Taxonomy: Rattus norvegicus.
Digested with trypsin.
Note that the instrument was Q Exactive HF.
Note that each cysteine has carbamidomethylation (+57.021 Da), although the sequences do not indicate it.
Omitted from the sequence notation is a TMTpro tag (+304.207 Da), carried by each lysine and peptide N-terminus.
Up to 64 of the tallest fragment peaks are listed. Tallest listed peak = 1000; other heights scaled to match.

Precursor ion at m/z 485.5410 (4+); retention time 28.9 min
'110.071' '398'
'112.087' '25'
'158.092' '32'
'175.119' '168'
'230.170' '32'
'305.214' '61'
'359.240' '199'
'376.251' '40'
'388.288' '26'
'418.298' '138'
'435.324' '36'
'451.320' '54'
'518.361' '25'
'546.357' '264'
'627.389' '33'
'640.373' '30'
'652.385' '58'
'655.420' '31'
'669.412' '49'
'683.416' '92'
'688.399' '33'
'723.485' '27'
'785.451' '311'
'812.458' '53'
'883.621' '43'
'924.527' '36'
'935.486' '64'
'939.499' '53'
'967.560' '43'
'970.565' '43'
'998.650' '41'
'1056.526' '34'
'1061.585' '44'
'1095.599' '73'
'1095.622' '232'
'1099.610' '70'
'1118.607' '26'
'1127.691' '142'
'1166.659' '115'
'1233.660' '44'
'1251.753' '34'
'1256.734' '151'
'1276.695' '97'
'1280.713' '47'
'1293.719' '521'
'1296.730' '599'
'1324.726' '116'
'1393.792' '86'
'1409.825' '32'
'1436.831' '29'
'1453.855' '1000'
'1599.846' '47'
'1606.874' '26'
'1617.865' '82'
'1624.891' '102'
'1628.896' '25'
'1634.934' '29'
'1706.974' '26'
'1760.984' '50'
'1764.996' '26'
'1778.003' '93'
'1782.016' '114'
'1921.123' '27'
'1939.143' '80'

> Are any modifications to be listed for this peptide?
No modification to report.

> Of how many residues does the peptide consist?
The peptide is 8 residues long.

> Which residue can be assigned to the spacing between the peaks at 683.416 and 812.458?
The gap is 129.042, which matches glutamate (E), residue mass 129.043.

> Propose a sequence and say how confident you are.
LQHEEDKK, probability 99%

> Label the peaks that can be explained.
110.071 is H immonium, 546.357 is b2, 1256.734 is y5, 1127.691 is y4, 418.298 is b1, 683.416 is b3, 1393.792 is y6, 1939.143 is p, 305.214 is whole tag, 451.320 is y1, 812.458 is b4, 883.621 is y2, 998.650 is y3, 1056.526 is b6, 688.399 is y6-H2O^2, 655.420 is a3, 518.361 is a2

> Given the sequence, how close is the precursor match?
Calculated m/z 485.5412 implies an error of -0.4 ppm.